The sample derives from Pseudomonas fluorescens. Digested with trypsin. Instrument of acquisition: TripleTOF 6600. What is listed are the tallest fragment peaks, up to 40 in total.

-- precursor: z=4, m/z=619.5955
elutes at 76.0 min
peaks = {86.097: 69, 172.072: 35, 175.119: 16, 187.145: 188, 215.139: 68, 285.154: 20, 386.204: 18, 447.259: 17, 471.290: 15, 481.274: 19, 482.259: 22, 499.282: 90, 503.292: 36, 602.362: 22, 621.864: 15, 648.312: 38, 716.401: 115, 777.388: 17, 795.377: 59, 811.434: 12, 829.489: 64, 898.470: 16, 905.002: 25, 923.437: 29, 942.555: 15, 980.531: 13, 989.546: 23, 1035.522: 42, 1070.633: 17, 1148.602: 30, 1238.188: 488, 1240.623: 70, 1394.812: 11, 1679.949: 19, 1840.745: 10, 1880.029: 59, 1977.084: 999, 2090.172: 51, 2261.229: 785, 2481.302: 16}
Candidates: {"TLGNLPAEERPQVGALINVAKER": "high"}
Modified residues: none
Molecular formula: C107H183N33O34
Monoisotopic mass: 2474.3605 Da
Precursor error: -3.1 ppm
Explained intensity: 89%
Backbone bonds with an ion: 13 of 22
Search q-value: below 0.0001
Protein match: Phenylalanine--tRNA ligase alpha subunit (pheS, Q3KEX8)
Position in protein: 44-66
Organism: Pseudomonas fluorescens
Peak identities: 86.097 (L/I immonium); 172.072 (GN internal); 175.119 (y1); 187.145 (a2); 215.139 (b2); 285.154 (LGN internal); 386.204 (b4); 471.290 (a5); 481.274 (b5-H2O); 482.259 (b5-NH3); 499.282 (b5); 503.292 (y4); 602.362 (y5); 716.401 (y6); 829.489 (y7); 905.002 (y16++); 980.531 (y18-NH3++); 1070.633 (y10); 1238.188 (precursor++); 1394.812 (y13); 1679.949 (y15); 1880.029 (y17); 1977.084 (y18); 2090.172 (y19); 2261.229 (y21)